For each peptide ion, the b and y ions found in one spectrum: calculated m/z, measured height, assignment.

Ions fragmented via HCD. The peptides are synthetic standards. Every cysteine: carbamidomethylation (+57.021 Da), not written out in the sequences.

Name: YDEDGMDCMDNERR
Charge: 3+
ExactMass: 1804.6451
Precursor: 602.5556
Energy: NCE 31
ms2:
- [821.798, 100, "y13^2"]
- [642.250, 97, "y10^2"]
- [764.285, 88, "y12^2"]
- [699.763, 49, "y11^2"]
- [490.705, 48, "y7^2"]
- [279.098, 33, "b2"]
- [574.306, 15, "y4"]
- [548.219, 14, "y8^2"]
- [331.220, 10, "y2"]
- [175.119, 10, "y1"]
- [613.739, 10, "y9^2"]
- [287.656, 8, "y4^2"]
- [166.114, 2, "y2^2"]
- [408.140, 2, "b3"]
- [410.690, 1, "y6^2"]

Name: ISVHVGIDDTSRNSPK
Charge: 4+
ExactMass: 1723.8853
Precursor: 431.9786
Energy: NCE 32
ms2:
- [595.294, 100, "y11^2"]
- [475.908, 91, "y13^3"]
- [644.828, 60, "y12^2"]
- [147.113, 43, "y1"]
- [244.166, 40, "y2"]
- [537.941, 36, "y15^3"]
- [395.214, 27, "y7^2"]
- [201.119, 23, "y5^3"]
- [201.123, 23, "b2"]
- [713.358, 18, "y13^2"]
- [566.783, 18, "y10^2"]
- [452.728, 14, "y8^2"]
- [510.241, 14, "y9^2"]
- [1189.581, 13, "y11"]
- [789.421, 11, "y7"]

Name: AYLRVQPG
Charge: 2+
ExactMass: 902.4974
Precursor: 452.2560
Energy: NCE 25
ms2:
- [731.420, 100, "b6"]
- [173.092, 93, "y2"]
- [669.404, 41, "y6"]
- [235.108, 14, "b2"]
- [603.361, 8, "b5"]
- [556.320, 7, "y5"]
- [504.293, 6, "b4"]
- [366.214, 5, "b6^2"]
- [832.468, 4, "y7"]
- [348.192, 1, "b3"]
- [416.737, 1, "y7^2"]
- [414.740, 1, "b7^2"]
- [301.151, 1, "y3"]

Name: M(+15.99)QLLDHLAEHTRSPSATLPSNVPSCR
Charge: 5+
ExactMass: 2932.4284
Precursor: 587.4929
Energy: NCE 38
ms2:
- [519.234, 100, "y4"]
- [260.121, 15, "y4^2"]
- [422.182, 15, "y3"]
- [175.119, 12, "y1"]
- [276.101, 9, "b2"]
- [389.185, 8, "b3"]
- [952.968, 7, "b17^2"]
- [618.303, 6, "y5"]
- [902.444, 5, "b16^2"]
- [601.965, 3, "b16^3"]
- [1009.510, 3, "b18^2"]
- [867.439, 3, "b7"]
- [617.296, 3, "b5"]
- [732.346, 3, "y6"]
- [335.150, 3, "y2"]
- [754.355, 3, "b6"]
- [819.378, 3, "y7"]
- [916.431, 2, "y8"]
- [774.883, 2, "b13^2"]
- [578.286, 2, "b15^3"]
- [635.648, 2, "b17^3"]
- [866.925, 2, "b15^2"]
- [938.476, 1, "b8"]
- [458.719, 1, "y8^2"]
- [577.293, 1, "y16^3"]
- [673.342, 1, "b18^3"]
- [644.819, 1, "y12^2"]
- [377.681, 1, "b6^2"]
- [693.346, 1, "y13^2"]
- [731.367, 1, "b12^2"]
- [434.223, 1, "b7^2"]
- [601.303, 1, "y11^2"]
- [309.655, 1, "y5^2"]

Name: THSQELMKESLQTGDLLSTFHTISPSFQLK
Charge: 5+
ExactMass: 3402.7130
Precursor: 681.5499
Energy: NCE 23
ms2:
- [746.893, 100, "y13^2"]
- [843.394, 72, "b15^2"]
- [803.435, 66, "y14^2"]
- [706.846, 35, "b12^2"]
- [899.936, 25, "b16^2"]
- [719.409, 24, "y6"]
- [642.816, 23, "b11^2"]
- [917.491, 20, "y16^2"]
- [703.377, 19, "y12^2"]
- [996.525, 15, "y18^2"]
- [806.441, 14, "y7"]
- [505.249, 14, "b13^3"]
- [859.977, 13, "y15^2"]
- [946.002, 12, "y17^2"]
- [586.274, 12, "b10^2"]
- [239.114, 12, "b2"]
- [147.113, 11, "y1"]
- [827.372, 11, "b7"]
- [757.369, 9, "b13^2"]
- [471.566, 9, "b12^3"]
- [652.854, 9, "y11^2"]
- [666.998, 9, "b18^3"]
- [664.686, 8, "y18^3"]
- [579.319, 8, "y10^2"]
- [360.208, 8, "y6^2"]
- [696.331, 6, "b6"]
- [403.724, 4, "y7^2"]
- [562.598, 4, "b15^3"]
- [498.265, 4, "y13^3"]
- [292.127, 4, "b5^2"]
- [260.197, 4, "y2"]

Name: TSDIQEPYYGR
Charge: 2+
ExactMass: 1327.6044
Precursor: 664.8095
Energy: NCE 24
ms2:
- [655.320, 100, "y5"]
- [912.421, 48, "y7"]
- [304.114, 47, "b3"]
- [784.362, 44, "y6"]
- [417.198, 24, "b4"]
- [674.299, 20, "b6"]
- [545.257, 15, "b5"]
- [189.087, 12, "b2"]
- [232.140, 12, "y2"]
- [1140.532, 9, "y9"]
- [1025.505, 8, "y8"]
- [395.204, 7, "y3"]
- [456.714, 5, "y7^2"]
- [558.267, 4, "y4"]
- [175.119, 3, "y1"]
- [614.286, 3, "y10^2"]
- [513.256, 3, "y8^2"]
- [570.770, 3, "y9^2"]
- [328.164, 2, "y5^2"]
- [771.352, 2, "b7"]